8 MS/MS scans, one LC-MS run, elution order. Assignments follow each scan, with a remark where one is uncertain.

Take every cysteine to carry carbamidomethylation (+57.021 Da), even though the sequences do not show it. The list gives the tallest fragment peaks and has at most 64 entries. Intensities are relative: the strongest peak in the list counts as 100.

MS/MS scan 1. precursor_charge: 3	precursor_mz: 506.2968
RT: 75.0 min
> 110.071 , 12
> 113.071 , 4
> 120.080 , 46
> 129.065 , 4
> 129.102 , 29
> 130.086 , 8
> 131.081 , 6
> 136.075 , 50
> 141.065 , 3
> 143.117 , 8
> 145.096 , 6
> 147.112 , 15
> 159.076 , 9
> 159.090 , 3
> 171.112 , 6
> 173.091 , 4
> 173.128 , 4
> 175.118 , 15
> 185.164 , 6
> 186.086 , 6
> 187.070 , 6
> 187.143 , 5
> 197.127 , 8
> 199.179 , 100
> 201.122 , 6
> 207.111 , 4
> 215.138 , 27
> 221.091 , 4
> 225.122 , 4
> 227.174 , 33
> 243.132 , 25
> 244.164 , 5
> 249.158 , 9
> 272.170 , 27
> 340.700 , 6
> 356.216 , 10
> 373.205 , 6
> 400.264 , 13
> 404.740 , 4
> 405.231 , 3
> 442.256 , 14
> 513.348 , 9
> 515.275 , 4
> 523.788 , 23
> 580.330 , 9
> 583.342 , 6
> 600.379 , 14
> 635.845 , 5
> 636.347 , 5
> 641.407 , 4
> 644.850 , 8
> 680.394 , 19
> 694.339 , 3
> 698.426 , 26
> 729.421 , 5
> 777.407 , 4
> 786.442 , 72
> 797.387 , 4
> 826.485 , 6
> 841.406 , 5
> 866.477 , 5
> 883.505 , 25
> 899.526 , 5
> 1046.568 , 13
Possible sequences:
- LLELYGQGQIKPR picked at isotope +2 | 99%
Backbone bonds with an ion: 11 of 12 | Residues the ladder does not order: none
Annotation: {"175.118": "y(1)", "272.170": "y(2)", "400.264": "y(3)", "513.348": "y(4)", "641.407": "y(5)", "698.426": "y(6)", "826.485": "y(7)", "883.505": "y(8)", "442.256": "y(8)++", "1046.568": "y(9)", "523.788": "y(9)++", "580.330": "y(10)++", "644.850": "y(11)++", "227.174": "b(2)", "356.216": "b(3)", "405.231": "y(7)-NH3++", "866.477": "y(8)-NH3", "515.275": "y(9)-NH3++", "635.845": "y(11)-H2O++", "199.179": "a(2)", "186.086": "int(GQ)", "215.138": "int(LE-CO)", "221.091": "int(YG)", "225.122": "int(LE-H2O)", "243.132": "int(LE)", "136.075": "imm(Y)", "636.347": "y(11)-H2O++ M+1"}

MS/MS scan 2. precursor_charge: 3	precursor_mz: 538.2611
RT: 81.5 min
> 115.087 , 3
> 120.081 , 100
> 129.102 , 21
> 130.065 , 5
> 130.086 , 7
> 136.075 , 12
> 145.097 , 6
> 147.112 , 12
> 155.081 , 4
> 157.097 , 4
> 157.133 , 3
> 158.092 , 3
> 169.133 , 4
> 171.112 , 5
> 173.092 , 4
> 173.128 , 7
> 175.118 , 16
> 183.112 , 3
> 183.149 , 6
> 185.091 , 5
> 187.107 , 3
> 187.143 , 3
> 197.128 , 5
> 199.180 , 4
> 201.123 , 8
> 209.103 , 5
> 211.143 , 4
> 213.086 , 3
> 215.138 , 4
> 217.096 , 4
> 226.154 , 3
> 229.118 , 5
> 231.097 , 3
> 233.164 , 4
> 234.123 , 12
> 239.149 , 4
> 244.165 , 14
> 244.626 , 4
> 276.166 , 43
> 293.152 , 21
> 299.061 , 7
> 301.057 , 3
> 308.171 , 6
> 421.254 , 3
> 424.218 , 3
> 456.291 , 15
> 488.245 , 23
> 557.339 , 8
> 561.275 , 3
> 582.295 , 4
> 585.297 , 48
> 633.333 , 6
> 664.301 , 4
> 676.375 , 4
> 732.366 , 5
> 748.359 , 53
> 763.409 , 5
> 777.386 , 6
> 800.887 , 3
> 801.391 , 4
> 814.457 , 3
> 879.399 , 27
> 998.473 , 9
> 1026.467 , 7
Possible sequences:
- VRYVDDMFPPDTR picked at isotope +2 | 99%
Backbone bonds with an ion: 7 of 12 | Residues the ladder does not order: V1-D5, P10-D11
Annotation: {"175.118": "y(1)", "276.166": "y(2)", "488.245": "y(4)", "244.626": "y(4)++", "585.297": "y(5)", "293.152": "y(5)++", "732.366": "y(6)", "633.333": "b(5)", "748.359": "b(6)", "879.399": "b(7)", "1026.467": "b(8)", "158.092": "y(1)-NH3", "239.149": "b(2)-NH3", "120.081": "b(2)-NH3++", "998.473": "a(8)", "185.091": "int(PD-CO)", "213.086": "int(PD)", "136.075": "imm(Y)"}

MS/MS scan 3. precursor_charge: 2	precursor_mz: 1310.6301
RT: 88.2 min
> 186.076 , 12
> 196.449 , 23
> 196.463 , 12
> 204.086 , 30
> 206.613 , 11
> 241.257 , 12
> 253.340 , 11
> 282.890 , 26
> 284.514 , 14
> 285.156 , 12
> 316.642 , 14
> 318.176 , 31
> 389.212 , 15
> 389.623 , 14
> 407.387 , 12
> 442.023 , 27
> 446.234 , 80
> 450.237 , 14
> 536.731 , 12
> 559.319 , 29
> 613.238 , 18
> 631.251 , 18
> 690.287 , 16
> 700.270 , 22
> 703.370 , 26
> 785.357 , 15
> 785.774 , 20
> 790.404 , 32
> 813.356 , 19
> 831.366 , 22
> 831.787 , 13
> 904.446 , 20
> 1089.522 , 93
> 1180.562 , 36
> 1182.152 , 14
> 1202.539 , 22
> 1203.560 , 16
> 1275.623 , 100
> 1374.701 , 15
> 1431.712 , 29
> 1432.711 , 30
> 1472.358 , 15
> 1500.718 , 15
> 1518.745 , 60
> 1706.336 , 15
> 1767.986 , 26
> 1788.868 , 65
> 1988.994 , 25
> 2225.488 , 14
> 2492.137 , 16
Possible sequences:
- GGLGDCASIGNVSGVSVGQNSGSIGAGNK picked at isotope +1 | 99%
Backbone bonds with an ion: 15 of 28 | Residues the ladder does not order: G1-G4, D5-A7, S8-I9, G10-V12, S16-V17, G18-Q19, G22-S23, G27-K29
Annotation: {"318.176": "y(3)", "389.212": "y(4)", "446.234": "y(5)", "559.319": "y(6)", "703.370": "y(8)", "790.404": "y(9)", "904.446": "y(10)", "1089.522": "y(12)", "1275.623": "y(14)", "1374.701": "y(15)", "1431.712": "y(16)", "1518.745": "y(17)", "1788.868": "y(20)", "1988.994": "y(22)", "285.156": "b(4)", "631.251": "b(7)", "831.366": "b(9)", "613.238": "b(7)-H2O", "700.270": "b(8)-H2O", "813.356": "b(9)-H2O", "1432.711": "y(16) M+1"}

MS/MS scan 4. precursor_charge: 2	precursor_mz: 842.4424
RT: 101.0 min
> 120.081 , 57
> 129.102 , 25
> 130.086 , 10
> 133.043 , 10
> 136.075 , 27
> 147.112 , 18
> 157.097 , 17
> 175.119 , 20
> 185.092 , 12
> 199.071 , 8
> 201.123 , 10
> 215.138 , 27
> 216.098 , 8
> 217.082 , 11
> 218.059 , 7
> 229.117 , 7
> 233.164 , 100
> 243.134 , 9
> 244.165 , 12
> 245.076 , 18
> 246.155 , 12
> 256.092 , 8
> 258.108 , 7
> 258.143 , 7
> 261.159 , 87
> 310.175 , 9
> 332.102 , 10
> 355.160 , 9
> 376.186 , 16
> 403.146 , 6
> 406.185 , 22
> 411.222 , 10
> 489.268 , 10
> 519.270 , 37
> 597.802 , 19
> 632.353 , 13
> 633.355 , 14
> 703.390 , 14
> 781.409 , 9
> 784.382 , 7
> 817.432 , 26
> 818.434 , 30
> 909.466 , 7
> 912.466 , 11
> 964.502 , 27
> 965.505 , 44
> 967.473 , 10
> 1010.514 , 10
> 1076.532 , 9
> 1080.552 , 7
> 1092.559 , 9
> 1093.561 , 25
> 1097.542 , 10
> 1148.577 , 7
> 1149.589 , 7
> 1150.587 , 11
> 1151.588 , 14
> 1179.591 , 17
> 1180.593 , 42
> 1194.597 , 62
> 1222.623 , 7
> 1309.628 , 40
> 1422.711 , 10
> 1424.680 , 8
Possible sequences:
- LFIDPSTQEQLTYK picked at isotope +1 | 99%
Backbone bonds with an ion: 10 of 13 | Residues the ladder does not order: L1-F2, E9-L11
Annotation: {"147.112": "y(1)", "310.175": "y(2)", "411.222": "y(3)", "781.409": "y(6)", "909.466": "y(7)", "1010.514": "y(8)", "1097.542": "y(9)", "1194.597": "y(10)", "597.802": "y(10)++", "1309.628": "y(11)", "1422.711": "y(12)", "261.159": "b(2)", "489.268": "b(4)", "129.102": "y(1)-H2O", "130.086": "y(1)-NH3", "233.164": "a(2)", "157.097": "int(PS-CO)", "185.092": "int(PS)", "201.123": "int(ID-CO)", "215.138": "int(LT)", "229.117": "int(ID)", "258.108": "int(QE)", "376.186": "int(FID)", "120.081": "imm(F)", "136.075": "imm(Y)"}

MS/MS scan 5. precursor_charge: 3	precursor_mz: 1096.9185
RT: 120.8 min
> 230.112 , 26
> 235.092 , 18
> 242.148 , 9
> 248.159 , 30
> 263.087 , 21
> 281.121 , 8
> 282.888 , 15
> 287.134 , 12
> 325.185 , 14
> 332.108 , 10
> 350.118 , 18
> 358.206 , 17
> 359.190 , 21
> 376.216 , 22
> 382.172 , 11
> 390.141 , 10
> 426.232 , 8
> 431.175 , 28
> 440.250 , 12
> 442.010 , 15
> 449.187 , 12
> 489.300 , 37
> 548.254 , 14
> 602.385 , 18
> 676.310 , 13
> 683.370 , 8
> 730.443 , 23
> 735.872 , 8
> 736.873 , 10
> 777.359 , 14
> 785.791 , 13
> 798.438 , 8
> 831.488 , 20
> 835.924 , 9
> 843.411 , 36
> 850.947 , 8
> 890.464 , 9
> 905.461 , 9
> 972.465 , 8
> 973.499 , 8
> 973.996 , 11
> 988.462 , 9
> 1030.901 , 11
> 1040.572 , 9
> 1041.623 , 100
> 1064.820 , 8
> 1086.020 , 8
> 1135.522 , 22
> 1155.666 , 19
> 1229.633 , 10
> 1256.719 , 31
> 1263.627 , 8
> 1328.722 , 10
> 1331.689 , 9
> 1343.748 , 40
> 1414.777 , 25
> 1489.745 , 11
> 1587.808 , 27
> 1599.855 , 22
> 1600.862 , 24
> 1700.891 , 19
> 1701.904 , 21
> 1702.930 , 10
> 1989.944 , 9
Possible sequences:
- MMSVVQTKPVQTSAVTGQASTNPLTQIIQTK picked at isotope +1 | 98%
Backbone bonds with an ion: 21 of 30 | Residues the ladder does not order: P9-Q11, T12-V15, G17-Q18, P23-L24, T30-K31
Annotation: {"248.159": "y(2)", "376.216": "y(3)", "489.300": "y(4)", "602.385": "y(5)", "730.443": "y(6)", "831.488": "y(7)", "1041.623": "y(9)", "1155.666": "y(10)", "1256.719": "y(11)", "1343.748": "y(12)", "1414.777": "y(13)", "1599.855": "y(15)", "1700.891": "y(16)", "850.947": "y(16)++", "263.087": "b(2)", "350.118": "b(3)", "449.187": "b(4)", "548.254": "b(5)", "676.310": "b(6)", "777.359": "b(7)", "905.461": "b(8)", "1229.633": "b(11)", "1587.808": "b(15)", "358.206": "y(3)-H2O", "359.190": "y(3)-NH3", "332.108": "b(3)-H2O", "431.175": "b(4)-H2O", "735.872": "b(14)-H2O++", "835.924": "b(16)-H2O++", "235.092": "a(2)", "230.112": "int(QT)", "242.148": "int(QI)", "287.134": "int(TGQ)", "325.185": "int(PVQ)", "426.232": "int(PVQT)", "440.250": "int(PLTQ)", "1600.862": "y(15) M+1", "1701.904": "y(16) M+1"}

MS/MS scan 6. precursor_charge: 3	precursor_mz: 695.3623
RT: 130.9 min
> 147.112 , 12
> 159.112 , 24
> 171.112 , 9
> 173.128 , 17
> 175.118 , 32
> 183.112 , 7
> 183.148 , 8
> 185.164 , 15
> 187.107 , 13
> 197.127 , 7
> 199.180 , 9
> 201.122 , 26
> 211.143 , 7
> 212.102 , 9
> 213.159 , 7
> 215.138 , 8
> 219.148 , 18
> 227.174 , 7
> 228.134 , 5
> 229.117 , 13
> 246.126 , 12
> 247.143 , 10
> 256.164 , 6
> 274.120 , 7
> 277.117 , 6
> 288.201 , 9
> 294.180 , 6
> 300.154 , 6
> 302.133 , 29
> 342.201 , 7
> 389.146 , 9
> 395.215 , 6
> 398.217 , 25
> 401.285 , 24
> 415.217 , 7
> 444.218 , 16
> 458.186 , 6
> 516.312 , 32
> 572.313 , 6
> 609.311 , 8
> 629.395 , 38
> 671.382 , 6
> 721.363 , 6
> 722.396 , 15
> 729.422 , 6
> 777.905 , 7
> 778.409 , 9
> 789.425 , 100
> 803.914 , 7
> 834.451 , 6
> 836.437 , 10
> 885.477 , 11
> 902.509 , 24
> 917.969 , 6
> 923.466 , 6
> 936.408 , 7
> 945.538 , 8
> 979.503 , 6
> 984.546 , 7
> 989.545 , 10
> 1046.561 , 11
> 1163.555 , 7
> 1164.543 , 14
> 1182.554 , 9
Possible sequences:
- IFHPNINSNGSICLDILR picked at isotope +1 | 45%
- IFHPNINSN[Deamidated]GSICLDILR | 45%
Annotation for the leading candidate: {"175.118": "y(1)", "288.201": "y(2)", "401.285": "y(3)", "516.312": "y(4)", "629.395": "y(5)", "789.425": "y(6)", "395.215": "y(6)++", "902.509": "y(7)", "989.545": "y(8)", "1046.561": "y(9)", "398.217": "b(3)", "609.311": "b(5)", "722.396": "b(6)", "836.437": "b(7)", "923.466": "b(8)", "885.477": "y(7)-NH3", "1163.555": "b(11)-H2O", "1164.543": "b(11)-NH3", "173.128": "int(SI-CO)", "183.112": "int(SI-H2O)", "199.180": "int(IL-CO)", "201.122": "int(SI)", "212.102": "int(PN)", "227.174": "int(IL)", "228.134": "int(NI)", "229.117": "int(LD)", "246.126": "int(IC-CO)", "274.120": "int(IC)", "342.201": "int(LDI)", "389.146": "int(CLD)"}

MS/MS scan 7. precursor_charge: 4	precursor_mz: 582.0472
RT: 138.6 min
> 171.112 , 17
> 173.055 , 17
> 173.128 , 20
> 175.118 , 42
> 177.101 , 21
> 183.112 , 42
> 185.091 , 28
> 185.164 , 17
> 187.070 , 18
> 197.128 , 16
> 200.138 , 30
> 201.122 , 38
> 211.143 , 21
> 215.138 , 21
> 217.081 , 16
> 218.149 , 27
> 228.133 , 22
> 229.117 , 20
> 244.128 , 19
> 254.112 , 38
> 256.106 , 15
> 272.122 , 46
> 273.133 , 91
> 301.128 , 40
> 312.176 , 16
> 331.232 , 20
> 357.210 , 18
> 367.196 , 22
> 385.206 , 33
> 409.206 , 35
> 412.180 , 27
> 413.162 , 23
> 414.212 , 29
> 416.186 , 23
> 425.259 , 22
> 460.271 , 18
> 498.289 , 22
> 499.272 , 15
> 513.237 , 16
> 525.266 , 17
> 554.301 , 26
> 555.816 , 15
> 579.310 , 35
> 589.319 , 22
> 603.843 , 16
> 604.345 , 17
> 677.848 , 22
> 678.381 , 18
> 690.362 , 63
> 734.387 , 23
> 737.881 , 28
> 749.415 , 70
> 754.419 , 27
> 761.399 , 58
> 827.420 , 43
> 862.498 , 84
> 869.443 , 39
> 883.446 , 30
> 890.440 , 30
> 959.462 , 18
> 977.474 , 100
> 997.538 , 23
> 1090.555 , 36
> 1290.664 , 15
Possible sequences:
- QVSDLQGELDELKDSLELHR picked at isotope +1 | 90%
- QVSDLQ[Deamidated]GELDELKDSLELHR | 5%
Backbone bonds with an ion: 12 of 19 | Residues the ladder does not order: Q1-V2, S3-Q6, G7-E8, D10-E11, S15-L16
Annotation for the leading candidate: {"175.118": "y(1)", "312.176": "y(2)", "425.259": "y(3)", "554.301": "y(4)", "754.419": "y(6)", "869.443": "y(7)", "997.538": "y(8)", "499.272": "y(8)++", "555.816": "y(9)++", "677.848": "y(11)++", "734.387": "y(12)++", "827.420": "y(14)++", "228.133": "b(2)", "412.180": "b(4)-H2O", "413.162": "b(4)-NH3", "525.266": "b(5)-H2O", "200.138": "a(2)", "357.210": "int(LKD)"}

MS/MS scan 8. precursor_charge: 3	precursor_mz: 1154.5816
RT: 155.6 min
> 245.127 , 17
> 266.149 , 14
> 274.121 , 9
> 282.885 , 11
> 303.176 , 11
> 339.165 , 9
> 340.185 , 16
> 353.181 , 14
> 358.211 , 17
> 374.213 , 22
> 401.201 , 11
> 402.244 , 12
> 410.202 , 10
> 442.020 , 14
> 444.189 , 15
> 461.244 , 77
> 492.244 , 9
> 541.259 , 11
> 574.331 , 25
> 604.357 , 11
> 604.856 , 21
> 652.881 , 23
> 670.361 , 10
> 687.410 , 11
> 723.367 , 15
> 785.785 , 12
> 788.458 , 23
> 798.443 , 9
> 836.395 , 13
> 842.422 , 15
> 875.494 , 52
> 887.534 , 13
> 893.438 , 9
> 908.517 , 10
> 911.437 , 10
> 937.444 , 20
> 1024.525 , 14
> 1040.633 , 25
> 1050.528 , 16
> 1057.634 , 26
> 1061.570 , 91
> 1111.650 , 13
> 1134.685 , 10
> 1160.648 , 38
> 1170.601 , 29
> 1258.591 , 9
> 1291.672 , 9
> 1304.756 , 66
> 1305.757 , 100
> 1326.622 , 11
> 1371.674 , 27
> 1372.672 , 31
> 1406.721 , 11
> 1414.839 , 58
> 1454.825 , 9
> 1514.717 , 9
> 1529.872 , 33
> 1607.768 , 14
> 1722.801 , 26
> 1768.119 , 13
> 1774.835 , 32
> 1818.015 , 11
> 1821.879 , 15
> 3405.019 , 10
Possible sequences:
- NSPIESLTSLQPFILVDDSNMVWSTLISAQR | 90%
Backbone bonds with an ion: 17 of 30 | Residues the ladder does not order: N1-E5, S6-T8, S9-Q11, P12-F13, D18-N20, Q30-R31
Annotation: {"303.176": "y(2)", "374.213": "y(3)", "461.244": "y(4)", "574.331": "y(5)", "687.410": "y(6)", "788.458": "y(7)", "875.494": "y(8)", "1061.570": "y(9)", "1160.648": "y(10)", "1291.672": "y(11)", "1607.768": "y(14)", "1722.801": "y(15)", "1821.879": "y(16)", "911.437": "y(16)++", "1024.525": "y(18)++", "541.259": "b(5)", "842.422": "b(8)", "1170.601": "b(11)", "723.367": "b(7)-H2O", "340.185": "int(PIE)", "358.211": "int(PFI)"}

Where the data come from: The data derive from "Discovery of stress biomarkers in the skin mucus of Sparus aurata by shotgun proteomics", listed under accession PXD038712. The sample was sourced from Sparus aurata. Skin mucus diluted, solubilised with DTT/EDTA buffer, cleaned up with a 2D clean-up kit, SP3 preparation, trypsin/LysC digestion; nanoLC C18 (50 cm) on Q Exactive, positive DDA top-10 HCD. Experimental condition: material: skin mucus; treatment: hypoxia. Proteolysis was carried out with trypsin. Spectra from Q Exactive.